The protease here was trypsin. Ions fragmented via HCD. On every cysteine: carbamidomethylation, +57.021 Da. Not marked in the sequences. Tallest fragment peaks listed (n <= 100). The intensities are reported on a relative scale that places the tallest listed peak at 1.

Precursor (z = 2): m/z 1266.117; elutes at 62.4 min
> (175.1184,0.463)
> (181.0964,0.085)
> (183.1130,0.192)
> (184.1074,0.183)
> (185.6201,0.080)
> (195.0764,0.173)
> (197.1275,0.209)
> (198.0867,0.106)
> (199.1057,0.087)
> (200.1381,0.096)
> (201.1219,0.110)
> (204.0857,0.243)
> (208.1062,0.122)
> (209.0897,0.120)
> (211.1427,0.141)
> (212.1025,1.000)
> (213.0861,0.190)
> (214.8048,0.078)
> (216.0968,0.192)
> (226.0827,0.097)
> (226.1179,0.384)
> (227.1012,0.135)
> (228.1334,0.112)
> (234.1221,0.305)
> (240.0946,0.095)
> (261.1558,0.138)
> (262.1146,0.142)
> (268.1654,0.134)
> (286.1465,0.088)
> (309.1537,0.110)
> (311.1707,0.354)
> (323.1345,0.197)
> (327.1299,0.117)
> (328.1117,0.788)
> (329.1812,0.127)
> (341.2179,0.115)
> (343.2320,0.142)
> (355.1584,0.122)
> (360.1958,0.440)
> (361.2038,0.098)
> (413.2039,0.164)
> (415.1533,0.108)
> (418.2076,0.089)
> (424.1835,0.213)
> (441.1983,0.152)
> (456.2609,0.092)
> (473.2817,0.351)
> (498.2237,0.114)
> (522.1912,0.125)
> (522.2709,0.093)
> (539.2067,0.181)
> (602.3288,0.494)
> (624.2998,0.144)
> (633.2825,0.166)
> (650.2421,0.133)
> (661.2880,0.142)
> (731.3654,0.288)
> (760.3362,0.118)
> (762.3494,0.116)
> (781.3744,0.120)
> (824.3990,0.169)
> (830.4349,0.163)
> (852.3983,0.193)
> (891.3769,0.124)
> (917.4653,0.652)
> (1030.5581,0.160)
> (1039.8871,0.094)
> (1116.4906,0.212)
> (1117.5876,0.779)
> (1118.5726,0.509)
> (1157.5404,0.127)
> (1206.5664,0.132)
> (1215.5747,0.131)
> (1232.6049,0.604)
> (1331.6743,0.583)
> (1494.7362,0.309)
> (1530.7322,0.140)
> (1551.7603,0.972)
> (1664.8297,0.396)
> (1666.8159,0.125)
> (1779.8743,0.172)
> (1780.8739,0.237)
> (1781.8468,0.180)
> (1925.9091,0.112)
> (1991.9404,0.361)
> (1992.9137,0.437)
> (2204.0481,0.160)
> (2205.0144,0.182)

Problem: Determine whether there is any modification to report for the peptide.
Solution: Negative.

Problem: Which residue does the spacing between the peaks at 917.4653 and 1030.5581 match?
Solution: With a residue mass of 113.0841, leucine or isoleucine (L/I) matches the gap of 113.0928.

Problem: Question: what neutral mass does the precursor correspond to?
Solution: Multiplying (m/z − 1.00728) by 2 gives a neutral mass of 2530.219 Da.

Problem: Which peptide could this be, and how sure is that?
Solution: LSQPNPDDLGYVDSISVEEIGGAR
P(correct): 99%

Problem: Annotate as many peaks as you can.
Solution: 175.1184 [y1] | 183.1130 [b2-H2O] | 184.1074 [internal PN-CO] | 198.0867 [internal SQ-H2O] | 201.1219 [b2] | 212.1025 [internal PN] | 213.0861 [internal PD] | 216.0968 [internal SQ] | 226.1179 [internal QP] | 228.1334 [internal IGG] | 286.1465 [y3-NH3] | 309.1537 [internal PNP] | 311.1707 [b3-H2O] | 327.1299 [internal NPD] | 328.1117 [internal PDD] | 329.1812 [b3] | 360.1958 [y4] | 424.1835 [internal PNPD] | 441.1983 [internal PDDL] | 456.2609 [y5-NH3] | 473.2817 [y5] | 522.2709 [b5-H2O] | 539.2067 [internal PNPDD] | 602.3288 [y6] | 731.3654 [y7] | 830.4349 [y8] | 917.4653 [y9] | 1030.5581 [y10] | 1117.5876 [y11] | 1157.5404 [y22-NH3^2] | 1215.5747 [y12-NH3] | 1232.6049 [y12] | 1331.6743 [y13] | 1494.7362 [y14] | 1551.7603 [y15] | 1664.8297 [y16] | 1779.8743 [y17] | 1780.8739 [y17 iso1] | 1991.9404 [y19]